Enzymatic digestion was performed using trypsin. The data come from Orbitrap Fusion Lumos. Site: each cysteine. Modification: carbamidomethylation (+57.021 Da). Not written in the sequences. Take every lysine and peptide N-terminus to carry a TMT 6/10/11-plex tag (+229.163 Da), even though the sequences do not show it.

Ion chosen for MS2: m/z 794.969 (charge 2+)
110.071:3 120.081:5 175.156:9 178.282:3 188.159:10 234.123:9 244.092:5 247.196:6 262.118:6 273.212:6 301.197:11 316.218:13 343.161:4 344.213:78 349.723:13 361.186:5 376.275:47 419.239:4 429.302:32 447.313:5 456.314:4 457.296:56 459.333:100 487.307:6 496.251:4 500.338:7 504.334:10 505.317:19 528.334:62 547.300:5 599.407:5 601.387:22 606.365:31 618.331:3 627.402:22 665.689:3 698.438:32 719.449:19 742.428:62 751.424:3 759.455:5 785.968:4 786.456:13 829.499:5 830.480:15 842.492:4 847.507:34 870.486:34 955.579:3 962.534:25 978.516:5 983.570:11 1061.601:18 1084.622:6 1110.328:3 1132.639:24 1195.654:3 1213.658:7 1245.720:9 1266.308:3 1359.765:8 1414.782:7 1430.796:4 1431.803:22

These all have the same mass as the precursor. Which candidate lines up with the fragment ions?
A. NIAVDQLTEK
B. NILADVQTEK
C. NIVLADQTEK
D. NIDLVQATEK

A. Match counts for b and y ions: 18 for A, 10 for B, 10 for C and 10 for D.

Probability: 99%
Annotation: 244.092 is internal DQ | 316.218 is a(1) | 343.161 is internal VDQ | 344.213 is b(1) | 376.275 is y(1) | 429.302 is a(2) | 457.296 is b(2) | 487.307 is y(2)-18 | 500.338 is a(3) | 505.317 is y(2) | 528.334 is b(3) | 599.407 is a(4) | 606.365 is y(3) | 627.402 is b(4) | 719.449 is y(4) | 742.428 is b(5) | 785.968 is prec-18^2 | 786.456 is prec-17^2 | 829.499 is y(5)-18 | 830.480 is y(5)-17 | 842.492 is a(6) | 847.507 is y(5) | 870.486 is b(6) | 955.579 is a(7) | 962.534 is y(6) | 983.570 is b(7) | 1061.601 is y(7) | 1084.622 is b(8) | 1132.639 is y(8) | 1195.654 is b(9)-18 | 1213.658 is b(9) | 1245.720 is y(9)